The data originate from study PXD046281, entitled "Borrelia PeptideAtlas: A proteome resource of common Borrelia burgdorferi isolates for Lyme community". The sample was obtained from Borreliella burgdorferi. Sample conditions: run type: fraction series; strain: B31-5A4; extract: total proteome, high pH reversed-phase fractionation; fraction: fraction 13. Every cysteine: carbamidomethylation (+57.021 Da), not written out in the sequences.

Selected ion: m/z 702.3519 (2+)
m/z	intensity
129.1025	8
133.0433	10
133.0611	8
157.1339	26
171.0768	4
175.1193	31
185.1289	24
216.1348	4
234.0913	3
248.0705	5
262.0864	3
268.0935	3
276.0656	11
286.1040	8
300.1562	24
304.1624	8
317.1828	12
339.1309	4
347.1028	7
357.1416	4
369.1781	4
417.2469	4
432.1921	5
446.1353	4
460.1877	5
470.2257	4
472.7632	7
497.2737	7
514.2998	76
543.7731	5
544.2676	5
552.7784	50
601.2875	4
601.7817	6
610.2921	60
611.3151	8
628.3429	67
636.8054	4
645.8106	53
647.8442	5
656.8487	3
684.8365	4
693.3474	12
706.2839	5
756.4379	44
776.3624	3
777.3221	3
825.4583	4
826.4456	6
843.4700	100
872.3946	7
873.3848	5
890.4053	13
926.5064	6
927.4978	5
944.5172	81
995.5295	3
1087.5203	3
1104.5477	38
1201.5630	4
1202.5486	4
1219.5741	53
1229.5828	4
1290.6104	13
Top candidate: LADCTSKNPLER (0.99)
PTMs: only the fixed ones | Molecular formula: C57H98N18O21S | Error: +1.3 ppm | Cleavages seen: 11 of 11 | Observed mass: 1402.689 Da | Order not fixed by the main ion series: none
Annotated peaks: 133.0433 -> imm(C(cam)), 157.1339 -> a2, 175.1193 -> y1, 185.1289 -> b2, 216.1348 -> int. SK, 234.0913 -> int. CT-CO, 248.0705 -> int. DC-CO, 262.0864 -> int. CT, 276.0656 -> int. DC, 300.1562 -> b3, 304.1624 -> y2, 317.1828 -> int. TSK, 347.1028 -> int. ADC, 417.2469 -> y3, 432.1921 -> a4, 460.1877 -> b4, 472.7632 -> y8(2+), 497.2737 -> y4-NH3, 514.2998 -> y4, 543.7731 -> y9-H2O(2+), 544.2676 -> y9-NH3(2+), 552.7784 -> y9(2+), 601.2875 -> y10-H2O(2+), 601.7817 -> y10-NH3(2+), 610.2921 -> y10(2+), 611.3151 -> y5-NH3, 628.3429 -> y5, 636.8054 -> y11-H2O(2+), 645.8106 -> y11(2+), 693.3474 -> parent-H2O(2+), 756.4379 -> y6, 776.3624 -> b7, 825.4583 -> y7-H2O, 826.4456 -> y7-NH3, 843.4700 -> y7, 872.3946 -> b8-H2O, 873.3848 -> b8-NH3, 890.4053 -> b8, 926.5064 -> y8-H2O, 927.4978 -> y8-NH3, 944.5172 -> y8, 1087.5203 -> y9-NH3, 1104.5477 -> y9, 1201.5630 -> y10-H2O, 1202.5486 -> y10-NH3, 1219.5741 -> y10, 1229.5828 -> b11, 1290.6104 -> y11